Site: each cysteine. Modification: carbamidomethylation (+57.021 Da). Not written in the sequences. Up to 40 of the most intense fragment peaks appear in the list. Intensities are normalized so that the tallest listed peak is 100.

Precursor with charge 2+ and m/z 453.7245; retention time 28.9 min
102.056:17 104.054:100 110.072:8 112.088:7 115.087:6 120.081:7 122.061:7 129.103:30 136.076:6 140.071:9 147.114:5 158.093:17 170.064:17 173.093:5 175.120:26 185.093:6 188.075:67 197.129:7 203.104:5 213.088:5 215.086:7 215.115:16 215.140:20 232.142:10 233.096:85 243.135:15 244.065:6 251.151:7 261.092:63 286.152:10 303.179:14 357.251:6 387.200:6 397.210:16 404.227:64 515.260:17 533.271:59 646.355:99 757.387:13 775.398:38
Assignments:
y1+ +R: 175.120
y2+ +G: 232.142
y3+ +A: 303.179
y4+ +T: 404.227
y5+ +E: 533.271
y6+ +L: 646.355
y7+ +E: 775.398
b2+ +ME: 261.092
y1-NH3+: 158.093
y2-NH3+: 215.115
y3-NH3+: 286.152
y4-NH3+: 387.200
y5-H2O+: 515.260
y7-H2O+: 757.387
a2+: 233.096
internal TA: 173.093
internal EL-CO: 215.140
internal EL: 243.135
imm E: 102.056
imm M: 104.054
imm R-NH3: 112.088
Ranked matches: {"MELETAGR": "firm, 99%"}
Molecular formula: C36H63N11O14S; Share of listed intensity explained: 76%; Cleavages seen: 7 of 7; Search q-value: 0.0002; Neutral mass: 905.434 Da; Residues the ladder does not order: none

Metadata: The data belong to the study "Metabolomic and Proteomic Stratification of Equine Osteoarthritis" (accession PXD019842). The analysed material came from Equus caballus. The sample: material: synovial fluid; extract: ProteoMiner depleted. Digestion enzyme: trypsin. The mass spectrometer used for acquisition was Q Exactive.